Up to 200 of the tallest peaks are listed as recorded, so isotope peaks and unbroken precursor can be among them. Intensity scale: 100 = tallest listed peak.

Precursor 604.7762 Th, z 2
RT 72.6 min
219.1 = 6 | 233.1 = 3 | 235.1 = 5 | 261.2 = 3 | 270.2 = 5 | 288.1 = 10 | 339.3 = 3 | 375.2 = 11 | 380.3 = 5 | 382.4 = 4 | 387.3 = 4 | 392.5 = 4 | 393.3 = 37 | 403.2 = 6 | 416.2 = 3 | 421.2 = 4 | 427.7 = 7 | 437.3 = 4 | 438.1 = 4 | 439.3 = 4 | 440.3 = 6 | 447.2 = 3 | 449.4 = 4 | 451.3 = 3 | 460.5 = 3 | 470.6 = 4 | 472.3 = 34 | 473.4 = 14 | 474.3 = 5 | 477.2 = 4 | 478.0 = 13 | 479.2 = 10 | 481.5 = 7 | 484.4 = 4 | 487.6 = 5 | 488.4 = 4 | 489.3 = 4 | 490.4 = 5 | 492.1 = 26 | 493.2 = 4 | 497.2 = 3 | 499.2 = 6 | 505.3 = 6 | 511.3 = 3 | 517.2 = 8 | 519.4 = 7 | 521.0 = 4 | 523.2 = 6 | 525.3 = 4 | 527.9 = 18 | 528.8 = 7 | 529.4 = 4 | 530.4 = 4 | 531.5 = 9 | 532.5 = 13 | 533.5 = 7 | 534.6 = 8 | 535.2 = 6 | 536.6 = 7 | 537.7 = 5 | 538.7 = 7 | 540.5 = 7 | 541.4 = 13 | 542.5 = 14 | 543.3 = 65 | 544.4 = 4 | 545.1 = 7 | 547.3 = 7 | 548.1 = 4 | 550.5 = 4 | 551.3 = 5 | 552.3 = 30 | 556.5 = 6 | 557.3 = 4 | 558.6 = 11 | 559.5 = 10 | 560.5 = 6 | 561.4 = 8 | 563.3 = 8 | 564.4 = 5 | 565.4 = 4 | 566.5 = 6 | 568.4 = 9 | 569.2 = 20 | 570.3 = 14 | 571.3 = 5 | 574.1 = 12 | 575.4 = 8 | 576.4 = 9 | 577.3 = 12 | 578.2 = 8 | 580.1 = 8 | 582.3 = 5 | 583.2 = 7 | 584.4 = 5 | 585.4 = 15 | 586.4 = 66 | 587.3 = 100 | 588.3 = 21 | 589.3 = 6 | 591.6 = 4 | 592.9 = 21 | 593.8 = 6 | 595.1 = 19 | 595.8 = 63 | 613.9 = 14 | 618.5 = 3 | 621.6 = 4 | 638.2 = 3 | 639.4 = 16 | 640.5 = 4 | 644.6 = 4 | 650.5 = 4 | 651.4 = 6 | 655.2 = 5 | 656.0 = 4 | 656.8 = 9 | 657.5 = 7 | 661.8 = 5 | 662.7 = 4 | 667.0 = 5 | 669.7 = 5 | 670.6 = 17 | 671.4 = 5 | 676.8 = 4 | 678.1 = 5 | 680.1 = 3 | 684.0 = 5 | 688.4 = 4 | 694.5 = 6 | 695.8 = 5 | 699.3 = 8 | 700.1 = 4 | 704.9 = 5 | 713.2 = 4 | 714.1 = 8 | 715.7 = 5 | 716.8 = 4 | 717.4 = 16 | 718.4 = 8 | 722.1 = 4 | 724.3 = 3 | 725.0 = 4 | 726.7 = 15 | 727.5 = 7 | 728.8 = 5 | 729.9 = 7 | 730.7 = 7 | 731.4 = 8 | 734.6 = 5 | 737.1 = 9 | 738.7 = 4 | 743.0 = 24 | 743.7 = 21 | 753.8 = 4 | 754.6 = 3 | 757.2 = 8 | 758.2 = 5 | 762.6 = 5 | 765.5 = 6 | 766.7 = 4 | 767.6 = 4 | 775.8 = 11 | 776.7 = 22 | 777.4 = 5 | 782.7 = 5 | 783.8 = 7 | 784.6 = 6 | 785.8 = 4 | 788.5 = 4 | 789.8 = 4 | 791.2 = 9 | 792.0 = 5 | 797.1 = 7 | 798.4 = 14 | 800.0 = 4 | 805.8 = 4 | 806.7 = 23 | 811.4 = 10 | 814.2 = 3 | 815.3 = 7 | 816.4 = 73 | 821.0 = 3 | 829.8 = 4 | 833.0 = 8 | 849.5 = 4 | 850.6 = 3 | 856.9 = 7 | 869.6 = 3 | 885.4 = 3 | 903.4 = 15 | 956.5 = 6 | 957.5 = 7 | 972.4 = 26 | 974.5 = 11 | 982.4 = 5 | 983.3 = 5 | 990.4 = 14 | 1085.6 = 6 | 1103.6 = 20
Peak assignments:
ion	m/z
y2 +LS	219.1
y4 +SS	393.3
y6 +FV	639.4
y8 +GD	811.4
y9 +Y	974.5
b2 +FS	235.1
b6	717.4
b7 +V	816.4
b8 +S	903.4
b9 +S	990.4
b10 +L	1103.6
y4-H2O	375.2
y9-H2O	956.5
b5-H2O	552.3
b6-H2O	699.3
b7-H2O	798.4
b8-H2O	885.4
b9-H2O	972.4
b10-H2O	1085.6
precursor-H2O(2+)	595.8
y6 13C	640.5
b6 13C	718.4
Possible peptides: {"FSYGDFVSSLS": "high"}
PTMs: none
Formula: C56H77N11O19
Backbone bonds with an ion: 8 of 10
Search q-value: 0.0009
Order not shown by the fragments: F1-S2, G4-D5

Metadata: Conditions of this sample: run type: fraction series; organism: Methanosaeta and Candidatus Velamenicoccus archaeovorus (enrichment culture); material: cells; medium: methanogenic medium with limonene as carbon source; extract: 10 000 S pellet (10kS cells); fraction: gel slice 01. Digested with trypsin. Peptides were fragmented with CID and the spectra were recorded on LTQ Orbitrap Velos. Fragment masses are of low resolution, good to about 0.5 m/z.